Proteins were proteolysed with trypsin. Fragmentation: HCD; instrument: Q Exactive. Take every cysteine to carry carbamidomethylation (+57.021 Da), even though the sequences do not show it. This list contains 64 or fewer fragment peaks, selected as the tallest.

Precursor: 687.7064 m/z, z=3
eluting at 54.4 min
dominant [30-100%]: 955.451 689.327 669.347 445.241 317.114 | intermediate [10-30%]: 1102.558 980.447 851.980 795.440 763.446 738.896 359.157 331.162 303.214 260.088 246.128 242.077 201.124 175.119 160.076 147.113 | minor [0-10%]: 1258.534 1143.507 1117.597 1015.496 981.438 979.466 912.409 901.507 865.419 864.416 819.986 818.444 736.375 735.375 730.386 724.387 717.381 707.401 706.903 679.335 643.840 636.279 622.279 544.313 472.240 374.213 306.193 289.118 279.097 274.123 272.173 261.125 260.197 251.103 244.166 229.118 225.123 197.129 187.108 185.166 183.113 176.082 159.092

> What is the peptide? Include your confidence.
GSDVIIM[+15.9949]LVGNKTDLADKR
Estimated probability: 99%

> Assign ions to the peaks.
175.119 → y1
303.214 → y2
818.444 → y7
1117.597 → y10
738.896 → y13^2+
795.440 → y14^2+
851.980 → y15^2+
901.507 → y16^2+
260.088 → b3
359.157 → b4
472.240 → b5
819.986 → y15-CH4SO^2+
242.077 → b3-H2O
331.162 → a4
374.213 → int(IIM[+15.9949])

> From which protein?
Ras-related protein Rab-6A (RAB6A, P20340, Homo sapiens), residues 116 to 134; it is shared, with other genes numbering 2.